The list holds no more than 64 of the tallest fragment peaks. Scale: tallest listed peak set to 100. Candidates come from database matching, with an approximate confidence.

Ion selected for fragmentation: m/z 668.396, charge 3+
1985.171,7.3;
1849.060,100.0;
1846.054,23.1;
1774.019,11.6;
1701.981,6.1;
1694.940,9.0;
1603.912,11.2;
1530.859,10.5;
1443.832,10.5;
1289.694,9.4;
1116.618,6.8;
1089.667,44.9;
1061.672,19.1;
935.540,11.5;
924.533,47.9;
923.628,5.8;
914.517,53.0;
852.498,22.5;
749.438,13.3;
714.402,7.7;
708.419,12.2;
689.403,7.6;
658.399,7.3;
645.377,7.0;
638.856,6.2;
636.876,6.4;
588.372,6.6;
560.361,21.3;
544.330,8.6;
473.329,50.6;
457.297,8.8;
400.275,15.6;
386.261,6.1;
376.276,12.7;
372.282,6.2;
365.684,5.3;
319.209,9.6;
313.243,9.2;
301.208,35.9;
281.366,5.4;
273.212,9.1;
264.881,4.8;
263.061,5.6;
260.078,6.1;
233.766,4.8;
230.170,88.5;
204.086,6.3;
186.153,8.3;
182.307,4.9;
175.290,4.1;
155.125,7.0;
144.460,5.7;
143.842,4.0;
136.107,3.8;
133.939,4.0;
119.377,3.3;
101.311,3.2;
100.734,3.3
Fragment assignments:
y1 +K(+229.16)	376.276
y2 +P	473.329
y3 +S	560.361
y4 +E	689.403
y6 +PQ	914.517
y11	1603.912
b1 +(+229.16)-A	301.208
b2 +V	400.275
b3 +G	457.297
b4 +S	544.330
b5 +T	645.377
b7 +SK(+229.16)	1089.667
b10 +PQE	1443.832
b11 +S	1530.859
b6-H2O	714.402
a1	273.212
a2	372.282
a7	1061.672
intact tag	230.170
Possible sequences:
- (+229.16)-AVGSTSK(+229.16)PQESPK(+229.16): confident
Theoretical neutral mass: 2002.1667 Da
Bonds covered: 10 of 12
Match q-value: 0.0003
Protein: X-ray repair cross complementing 1 (XRCC1, A0A8C0SJX0)
Position in protein: 229-241
Neutral mass: 2002.166 Da
Order not fixed by the main ion series: S6-K7, P8-Q9

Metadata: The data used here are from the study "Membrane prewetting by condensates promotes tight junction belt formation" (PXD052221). Sample origin: Canis lupus familiaris. Conditions of this sample: strain: MDCK-II. Digestion of the proteins employed trypsin. Data acquired on Orbitrap Fusion Lumos.